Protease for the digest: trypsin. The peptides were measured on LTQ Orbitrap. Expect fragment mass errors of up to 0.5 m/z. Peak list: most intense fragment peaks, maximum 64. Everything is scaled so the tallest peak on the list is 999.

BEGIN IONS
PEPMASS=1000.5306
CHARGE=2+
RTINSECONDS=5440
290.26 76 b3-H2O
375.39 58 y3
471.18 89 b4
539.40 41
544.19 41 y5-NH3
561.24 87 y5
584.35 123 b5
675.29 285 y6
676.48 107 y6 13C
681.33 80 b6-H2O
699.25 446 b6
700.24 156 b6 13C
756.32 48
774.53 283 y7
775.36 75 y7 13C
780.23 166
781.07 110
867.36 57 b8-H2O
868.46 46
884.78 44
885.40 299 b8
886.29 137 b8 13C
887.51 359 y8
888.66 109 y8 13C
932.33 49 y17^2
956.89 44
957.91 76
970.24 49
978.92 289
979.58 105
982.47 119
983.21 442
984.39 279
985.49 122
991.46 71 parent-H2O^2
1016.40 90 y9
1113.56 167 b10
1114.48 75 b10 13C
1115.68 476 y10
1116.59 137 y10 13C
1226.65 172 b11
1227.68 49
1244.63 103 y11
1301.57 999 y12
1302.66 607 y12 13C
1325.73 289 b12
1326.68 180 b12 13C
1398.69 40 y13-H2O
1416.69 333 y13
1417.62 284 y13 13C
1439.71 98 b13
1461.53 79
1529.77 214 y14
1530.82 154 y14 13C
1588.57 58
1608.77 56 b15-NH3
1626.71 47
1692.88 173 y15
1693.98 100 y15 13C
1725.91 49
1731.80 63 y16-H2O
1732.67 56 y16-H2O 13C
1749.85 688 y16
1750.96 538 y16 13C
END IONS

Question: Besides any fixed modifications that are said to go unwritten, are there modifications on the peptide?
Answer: None to report.

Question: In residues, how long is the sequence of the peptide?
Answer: Number of residues: 18.

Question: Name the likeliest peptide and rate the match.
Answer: HLGYLDGEVELVNSVVTR (0.99)

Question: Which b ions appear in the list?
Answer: b4, b5, b6, b8, b10, b11, b12 and b13.

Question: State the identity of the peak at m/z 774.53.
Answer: The identity of the m/z 774.53 peak is y7: the last 7 residues (VNSVVTR), charge 1+.

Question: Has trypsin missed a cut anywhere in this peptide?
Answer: Zero missed sites.

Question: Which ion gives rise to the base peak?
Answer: Peak m/z 1301.57 -> y12: the last 12 residues (GEVELVNSVVTR), charge 1+.